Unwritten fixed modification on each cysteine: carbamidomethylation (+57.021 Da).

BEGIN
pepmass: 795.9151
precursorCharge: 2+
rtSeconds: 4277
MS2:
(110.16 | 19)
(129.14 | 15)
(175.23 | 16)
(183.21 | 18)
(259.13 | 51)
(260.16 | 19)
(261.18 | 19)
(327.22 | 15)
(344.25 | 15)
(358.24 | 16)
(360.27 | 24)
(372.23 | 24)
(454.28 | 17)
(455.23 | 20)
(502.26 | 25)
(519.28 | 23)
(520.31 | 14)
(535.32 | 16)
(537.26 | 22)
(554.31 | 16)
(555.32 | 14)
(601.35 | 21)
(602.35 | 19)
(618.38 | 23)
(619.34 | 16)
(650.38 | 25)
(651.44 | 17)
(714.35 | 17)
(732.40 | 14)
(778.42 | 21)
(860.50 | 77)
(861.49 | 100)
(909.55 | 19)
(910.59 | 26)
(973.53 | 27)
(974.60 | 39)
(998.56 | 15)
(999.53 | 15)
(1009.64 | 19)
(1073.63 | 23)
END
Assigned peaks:
129.14 y(1)-H2O
259.13 b(3)
344.25 a(4)
372.23 b(4)
502.26 b(5)-NH3
519.28 b(5)
535.32 y(4)
601.35 b(6)-NH3
618.38 b(6)
650.38 y(5)
714.35 b(7)-NH3
860.50 y(7)
973.53 y(8)
Interpretation: SGNLM(ox)VLPLDQM(ox)LK [almost certain]
Calculated mass: 1589.8157 Da
Intensity explained: 38%
Cleavages seen: 7 of 13
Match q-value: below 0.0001
Order not shown by the fragments: S1-N3, P8-L9, Q11-K14

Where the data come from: The origin of the sample is Salmonella phage SPN3US. The protease here was trypsin. Instrument of acquisition: Orbitrap Fusion Lumos. Fragment m/z values are accurate only to about 0.5.